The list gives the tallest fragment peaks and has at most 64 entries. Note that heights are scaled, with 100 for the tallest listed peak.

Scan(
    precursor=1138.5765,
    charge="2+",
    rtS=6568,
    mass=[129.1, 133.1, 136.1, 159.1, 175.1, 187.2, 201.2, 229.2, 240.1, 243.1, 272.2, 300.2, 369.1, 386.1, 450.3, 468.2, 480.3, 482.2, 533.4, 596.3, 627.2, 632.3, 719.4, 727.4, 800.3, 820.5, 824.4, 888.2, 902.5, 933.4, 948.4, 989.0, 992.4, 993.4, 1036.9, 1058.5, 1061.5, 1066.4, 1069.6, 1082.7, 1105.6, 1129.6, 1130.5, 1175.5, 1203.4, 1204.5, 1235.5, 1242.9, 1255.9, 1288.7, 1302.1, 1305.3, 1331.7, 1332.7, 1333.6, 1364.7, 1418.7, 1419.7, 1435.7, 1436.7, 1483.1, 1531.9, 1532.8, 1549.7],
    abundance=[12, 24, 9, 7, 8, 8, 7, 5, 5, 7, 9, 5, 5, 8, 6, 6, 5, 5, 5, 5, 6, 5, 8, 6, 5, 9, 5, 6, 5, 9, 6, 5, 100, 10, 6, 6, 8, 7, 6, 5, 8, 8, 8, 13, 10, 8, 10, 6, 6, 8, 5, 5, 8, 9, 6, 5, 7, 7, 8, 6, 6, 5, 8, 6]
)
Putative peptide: [Gln->pyro-Glu]-QKEVQMNFLNQLTSVFNPR
Confidence: 0.99
Mods: cyclisation to pyroglutamate on the N-terminus
Molecular formula: C101H158N28O30S
Theoretical neutral mass: 2275.1419 Da
Explained intensity: 33%
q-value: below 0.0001
Source protein: E3 ubiquitin-protein ligase UBR4 (Ubr4, A2AN08)
Protein's organism: Mus musculus
Identified fragments:
* 175.1 = y1
* 272.2 = y2
* 386.1 = y3
* 533.4 = y4
* 632.3 = y5
* 719.4 = y6
* 820.5 = y7
* 933.4 = y8
* 1061.5 = y9
* 1175.5 = y10
* 1288.7 = y11
* 1435.7 = y12
* 1549.7 = y13
* 240.1 = b2
* 468.2 = b4
* 596.3 = b5
* 727.4 = b6
* 1418.7 = y12-NH3
* 1531.9 = y13-H2O
* 1532.8 = y13-NH3
* 450.3 = b4-H2O
* 824.4 = b7-NH3
* 1129.6 = prec-H2O²⁺
* 1419.7 = y12-NH3 isotope
* 1436.7 = y12 isotope

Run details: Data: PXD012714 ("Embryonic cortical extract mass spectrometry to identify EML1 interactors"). Sampled organism(s): Mus musculus. The sample: strain: Swiss; material: embryonic cerebral cortex lysate; time: embryonic day 13.5; extract: Strep-Tactin pull-down, on-bead tryptic digest. Digestion was done with trypsin. Fragmentation: HCD; instrument: Orbitrap Fusion. Low-resolution MS/MS; allow 0.5 m/z on fragment masses.